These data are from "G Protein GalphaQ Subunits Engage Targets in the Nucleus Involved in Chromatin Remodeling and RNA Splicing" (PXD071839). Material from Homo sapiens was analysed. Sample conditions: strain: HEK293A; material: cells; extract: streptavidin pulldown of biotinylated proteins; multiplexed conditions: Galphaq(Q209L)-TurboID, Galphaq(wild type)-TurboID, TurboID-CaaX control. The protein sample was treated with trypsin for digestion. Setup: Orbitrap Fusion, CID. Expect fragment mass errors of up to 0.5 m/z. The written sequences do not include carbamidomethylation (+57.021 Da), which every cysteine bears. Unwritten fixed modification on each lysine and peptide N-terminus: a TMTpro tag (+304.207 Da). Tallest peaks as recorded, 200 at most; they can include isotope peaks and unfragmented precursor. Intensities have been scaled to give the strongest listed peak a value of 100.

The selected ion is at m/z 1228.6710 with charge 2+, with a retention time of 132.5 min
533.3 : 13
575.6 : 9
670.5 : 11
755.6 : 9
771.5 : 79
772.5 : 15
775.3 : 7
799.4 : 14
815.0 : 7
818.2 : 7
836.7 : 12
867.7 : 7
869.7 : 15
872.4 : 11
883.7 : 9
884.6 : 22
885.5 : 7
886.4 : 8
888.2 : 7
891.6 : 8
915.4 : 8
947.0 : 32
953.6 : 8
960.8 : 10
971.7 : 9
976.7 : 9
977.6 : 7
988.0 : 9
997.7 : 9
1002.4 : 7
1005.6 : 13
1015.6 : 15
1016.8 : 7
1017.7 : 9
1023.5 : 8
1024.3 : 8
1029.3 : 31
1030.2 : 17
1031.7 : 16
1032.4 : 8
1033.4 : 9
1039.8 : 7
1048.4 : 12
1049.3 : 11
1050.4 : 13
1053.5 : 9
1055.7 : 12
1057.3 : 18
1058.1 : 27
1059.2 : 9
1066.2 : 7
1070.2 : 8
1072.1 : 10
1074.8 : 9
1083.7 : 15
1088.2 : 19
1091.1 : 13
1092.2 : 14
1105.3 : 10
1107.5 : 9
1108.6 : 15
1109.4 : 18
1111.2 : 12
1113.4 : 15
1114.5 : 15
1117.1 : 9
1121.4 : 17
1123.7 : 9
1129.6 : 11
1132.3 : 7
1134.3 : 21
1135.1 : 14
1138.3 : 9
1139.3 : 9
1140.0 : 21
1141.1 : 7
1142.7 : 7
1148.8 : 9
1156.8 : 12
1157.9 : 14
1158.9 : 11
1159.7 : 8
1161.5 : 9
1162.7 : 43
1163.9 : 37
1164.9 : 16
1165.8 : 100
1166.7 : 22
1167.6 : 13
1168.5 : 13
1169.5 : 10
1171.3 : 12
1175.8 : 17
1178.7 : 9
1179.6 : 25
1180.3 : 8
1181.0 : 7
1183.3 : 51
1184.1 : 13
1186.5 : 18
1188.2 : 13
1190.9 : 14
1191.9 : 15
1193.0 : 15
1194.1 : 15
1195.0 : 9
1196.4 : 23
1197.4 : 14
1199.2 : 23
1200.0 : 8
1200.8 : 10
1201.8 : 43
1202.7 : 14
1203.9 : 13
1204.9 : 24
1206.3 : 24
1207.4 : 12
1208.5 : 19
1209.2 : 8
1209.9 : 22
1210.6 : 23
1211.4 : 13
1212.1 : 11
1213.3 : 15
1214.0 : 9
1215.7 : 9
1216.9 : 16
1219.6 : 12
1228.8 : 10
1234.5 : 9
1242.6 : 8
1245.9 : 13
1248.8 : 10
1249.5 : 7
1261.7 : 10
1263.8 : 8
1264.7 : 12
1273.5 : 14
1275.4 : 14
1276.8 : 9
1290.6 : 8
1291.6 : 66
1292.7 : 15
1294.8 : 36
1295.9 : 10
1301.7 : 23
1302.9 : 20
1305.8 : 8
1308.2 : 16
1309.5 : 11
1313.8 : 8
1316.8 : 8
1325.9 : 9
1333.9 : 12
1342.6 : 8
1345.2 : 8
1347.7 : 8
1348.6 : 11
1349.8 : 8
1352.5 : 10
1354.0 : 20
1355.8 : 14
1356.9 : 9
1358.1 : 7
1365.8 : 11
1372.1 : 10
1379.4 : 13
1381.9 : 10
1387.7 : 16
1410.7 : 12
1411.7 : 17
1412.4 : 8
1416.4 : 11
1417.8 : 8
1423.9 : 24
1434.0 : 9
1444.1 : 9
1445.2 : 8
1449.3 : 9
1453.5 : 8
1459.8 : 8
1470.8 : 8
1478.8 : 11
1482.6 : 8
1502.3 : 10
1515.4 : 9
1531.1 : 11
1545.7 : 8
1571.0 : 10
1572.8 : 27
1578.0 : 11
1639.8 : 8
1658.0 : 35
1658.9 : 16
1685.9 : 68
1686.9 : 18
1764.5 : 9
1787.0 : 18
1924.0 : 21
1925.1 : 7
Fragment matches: b2 533.3, b3 670.5, y7 771.5, y7 13C 772.5, b4 799.4, y8-NH3 867.7, y8 884.6, y8 13C 885.5, b5 886.4, y9 997.7, a6 1005.6, b6-H2O 1015.6, b7 1162.7, y11 1165.8, y11 13C 1166.7, y12-H2O 1276.8, b8 1291.6, b8 13C 1292.7, y12 1294.8, y12 13C 1295.9, y13 1423.9, b10 1459.8, y14 1571.0, b11 1572.8, y15 1658.0, y15 13C 1658.9, b12 1685.9, b12 13C 1686.9, y16 1787.0, y17 1924.0, y17 13C 1925.1
Top candidate: VEHESFEEPALIPVTLSVR
Est. probability: 0.99
Molecular formula: C105[13C]7H179N25[15N]2O34
Monoisotopic mass: 2455.3283 Da
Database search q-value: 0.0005
Taxon: Homo sapiens
Precursor neutral mass: 2455.327 Da
Order not shown by the fragments: V1-E2, P9-A10, P13-R19